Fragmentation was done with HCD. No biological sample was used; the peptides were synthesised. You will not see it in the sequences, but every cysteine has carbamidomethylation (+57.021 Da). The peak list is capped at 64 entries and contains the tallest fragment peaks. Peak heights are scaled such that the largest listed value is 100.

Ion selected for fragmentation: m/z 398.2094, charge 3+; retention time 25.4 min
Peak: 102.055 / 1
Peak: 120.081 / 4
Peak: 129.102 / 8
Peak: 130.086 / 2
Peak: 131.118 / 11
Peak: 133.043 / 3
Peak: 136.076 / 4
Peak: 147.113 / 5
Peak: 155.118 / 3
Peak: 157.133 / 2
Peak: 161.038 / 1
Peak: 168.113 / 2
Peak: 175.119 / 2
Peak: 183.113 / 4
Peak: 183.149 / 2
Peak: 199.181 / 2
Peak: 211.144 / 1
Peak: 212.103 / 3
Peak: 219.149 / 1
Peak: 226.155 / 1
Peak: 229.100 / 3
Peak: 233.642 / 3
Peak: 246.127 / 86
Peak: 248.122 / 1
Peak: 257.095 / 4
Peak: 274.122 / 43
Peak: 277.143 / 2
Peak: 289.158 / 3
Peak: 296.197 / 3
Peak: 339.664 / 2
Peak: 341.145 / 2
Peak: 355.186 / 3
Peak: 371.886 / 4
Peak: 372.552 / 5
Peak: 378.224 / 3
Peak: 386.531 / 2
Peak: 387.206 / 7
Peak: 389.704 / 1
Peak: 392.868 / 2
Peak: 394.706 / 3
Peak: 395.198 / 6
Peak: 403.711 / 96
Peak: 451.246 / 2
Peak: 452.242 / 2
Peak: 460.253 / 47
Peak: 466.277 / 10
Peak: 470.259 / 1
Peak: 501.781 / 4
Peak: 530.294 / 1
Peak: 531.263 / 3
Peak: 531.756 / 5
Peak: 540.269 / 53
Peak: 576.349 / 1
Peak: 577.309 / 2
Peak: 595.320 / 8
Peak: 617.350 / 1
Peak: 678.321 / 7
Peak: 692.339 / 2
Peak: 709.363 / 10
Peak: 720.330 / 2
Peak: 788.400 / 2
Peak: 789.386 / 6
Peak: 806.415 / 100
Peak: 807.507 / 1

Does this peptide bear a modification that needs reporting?
None.

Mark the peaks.
147.113 = y1, 466.277 = y3, 233.642 = y3^2+, 595.320 = y4, 709.363 = y5, 355.186 = y5^2+, 806.415 = y6, 403.711 = y6^2+, 460.253 = y7^2+, 540.269 = y8^2+, 274.122 = b2, 387.206 = b3, 129.102 = y1-H2O, 130.086 = y1-NH3, 577.309 = y4-H2O, 289.158 = y4-H2O^2+, 692.339 = y5-NH3, 788.400 = y6-H2O, 789.386 = y6-NH3, 394.706 = y6-H2O^2+, 395.198 = y6-NH3^2+, 451.246 = y7-H2O^2+, 531.263 = y8-H2O^2+, 531.756 = y8-NH3^2+, 246.127 = a2, 183.149 = internal-IP-CO, 211.144 = internal-IP, 212.103 = internal-PN, 341.145 = internal-PNE, 102.055 = imm E, 133.043 = imm C(cam), 136.076 = imm Y

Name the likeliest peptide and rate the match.
ICIPNEYRK, 99%

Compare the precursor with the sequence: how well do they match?
Error -0.6 ppm vs. calculated m/z 398.2096.